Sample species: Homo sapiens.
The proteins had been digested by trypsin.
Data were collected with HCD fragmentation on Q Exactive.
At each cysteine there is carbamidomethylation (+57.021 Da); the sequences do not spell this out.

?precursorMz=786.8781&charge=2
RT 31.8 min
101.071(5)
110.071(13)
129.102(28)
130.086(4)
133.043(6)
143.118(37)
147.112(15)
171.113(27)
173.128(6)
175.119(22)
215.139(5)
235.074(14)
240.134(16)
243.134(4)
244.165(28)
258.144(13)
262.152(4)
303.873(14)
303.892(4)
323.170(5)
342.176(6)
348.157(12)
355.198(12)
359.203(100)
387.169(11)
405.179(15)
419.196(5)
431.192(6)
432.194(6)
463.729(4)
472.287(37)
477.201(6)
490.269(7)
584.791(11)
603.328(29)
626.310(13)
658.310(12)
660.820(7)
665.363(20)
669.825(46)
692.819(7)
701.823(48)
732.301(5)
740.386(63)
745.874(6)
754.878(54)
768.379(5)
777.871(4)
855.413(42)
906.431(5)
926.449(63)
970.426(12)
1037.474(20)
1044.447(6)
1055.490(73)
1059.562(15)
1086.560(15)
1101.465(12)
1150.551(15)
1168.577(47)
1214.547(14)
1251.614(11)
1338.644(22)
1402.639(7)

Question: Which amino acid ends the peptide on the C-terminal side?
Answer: Arginine, symbol R.

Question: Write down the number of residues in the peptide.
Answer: 14 residues.

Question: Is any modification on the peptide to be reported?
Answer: Yes, oxidation on M4.

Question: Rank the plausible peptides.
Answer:
  AVSM[+15.9949]LEADHMLPSR: 99%

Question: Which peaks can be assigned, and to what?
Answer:
m/z 110.07: imm. H
m/z 143.12: a2
m/z 171.11: b2
m/z 175.12: y1
m/z 215.14: int LE-CO
m/z 235.07: int SM[+15.9949]
m/z 240.13: b3-H2O
m/z 243.13: int LE
m/z 258.14: b3
m/z 262.15: y2
m/z 342.18: y3-NH3
m/z 348.16: int SM[+15.9949]L
m/z 359.20: y3
m/z 387.17: b4-H2O
m/z 405.18: b4
m/z 463.73: y8++
m/z 472.29: y4
m/z 477.20: int SM[+15.9949]LE
m/z 584.79: y10++
m/z 603.33: y5
m/z 626.31: y11-CH4SO++
m/z 658.31: y11++
m/z 669.83: y12-CH4SO++
m/z 692.82: y12-H2O++
m/z 701.82: y12++
m/z 740.39: y6
m/z 754.88: precursor-CH4SO++
m/z 777.87: precursor-H2O++
m/z 855.41: y7
m/z 906.43: b9-CH4SO
m/z 926.45: y8
m/z 970.43: b9
m/z 1037.47: y9-H2O
m/z 1055.49: y9
m/z 1101.47: b10
m/z 1150.55: b11-CH4SO
m/z 1168.58: y10
m/z 1214.55: b11
m/z 1251.61: y11-CH4SO
m/z 1338.64: y12-CH4SO
m/z 1402.64: y12

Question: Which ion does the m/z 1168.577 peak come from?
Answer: m/z 1168.577: y10, the last 10 residues (LEADHMLPSR), charge 1+.

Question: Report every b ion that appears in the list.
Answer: b2, b3, b4, b9, b10 and b11.

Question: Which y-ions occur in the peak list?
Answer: y1, y2, y3, y4, y5, y6, y7, y8, y9, y10, y11 and y12.

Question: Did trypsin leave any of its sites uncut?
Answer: The peptide contains none.